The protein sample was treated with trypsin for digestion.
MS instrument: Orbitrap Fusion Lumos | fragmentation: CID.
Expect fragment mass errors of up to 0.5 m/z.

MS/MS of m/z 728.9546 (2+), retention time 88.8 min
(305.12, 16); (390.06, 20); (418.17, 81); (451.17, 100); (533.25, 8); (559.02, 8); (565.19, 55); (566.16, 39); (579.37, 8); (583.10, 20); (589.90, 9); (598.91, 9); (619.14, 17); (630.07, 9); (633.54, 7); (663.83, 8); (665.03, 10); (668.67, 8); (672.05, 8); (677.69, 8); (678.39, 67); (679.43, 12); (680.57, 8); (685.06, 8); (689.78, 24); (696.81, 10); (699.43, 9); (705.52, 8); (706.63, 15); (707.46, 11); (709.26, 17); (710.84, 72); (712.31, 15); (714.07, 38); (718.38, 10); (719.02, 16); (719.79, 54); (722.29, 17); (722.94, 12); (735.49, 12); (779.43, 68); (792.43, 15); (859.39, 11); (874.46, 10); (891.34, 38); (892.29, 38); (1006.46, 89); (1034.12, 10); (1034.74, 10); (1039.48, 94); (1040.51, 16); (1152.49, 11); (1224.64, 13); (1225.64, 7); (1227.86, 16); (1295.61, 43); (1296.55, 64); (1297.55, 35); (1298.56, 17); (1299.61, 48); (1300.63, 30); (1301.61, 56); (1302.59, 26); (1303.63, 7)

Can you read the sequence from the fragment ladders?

Neutral precursor mass: 1455.895 Da, from m/z 728.9546 at charge 2+.

The y series goes from the C-terminus, and its starting value is water plus a proton (19.018):
y1 451.17: +432.15 = K(+304.21)
y 722.29: +271.12 = a gap that may be D + R (this step gives no order)
y 779.43: +57.14 = G
y 892.29: +112.86 = L/I
y 1039.48: +147.19 = F
Subtracting the last y ion from MH+: 417.42 = L/I with the terminal +304.21

Starting from a proton (1.007), the b series reads from the N-terminus:
b1 418.17: +417.16 = L/I with the terminal +304.21
b2 565.19: +147.02 = F
b3 678.39: +113.20 = L/I
b 792.43: +114.04 = possibly N, or G + G
b 891.34: +98.91 = V
b 1006.46: +115.12 = D
Step from the final b ion to the whole peptide (MH+ - H2O): 432.43 = K(+304.21)

Joining the ladders at b 792.43 and y 722.29: 56.81 = G

The spectrum is assigned to [TMTpro]-IFLGGVDK[TMTpro], calculated mass 1455.895 Da. These steps cannot tell L from I.

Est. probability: 99%
Ion assignments: y(5)++ or a(1) = 390.06, b(1) = 418.17, y(1) = 451.17, b(2) = 565.19, b(3) = 678.39, b(3) M+1 = 679.43, precursor-H2O++ = 719.79, y(4) = 722.29, y(5) = 779.43, b(5) = 792.43, b(6) = 891.34, y(6) = 892.29, b(7) = 1006.46, y(7) = 1039.48, y(7) M+1 = 1040.51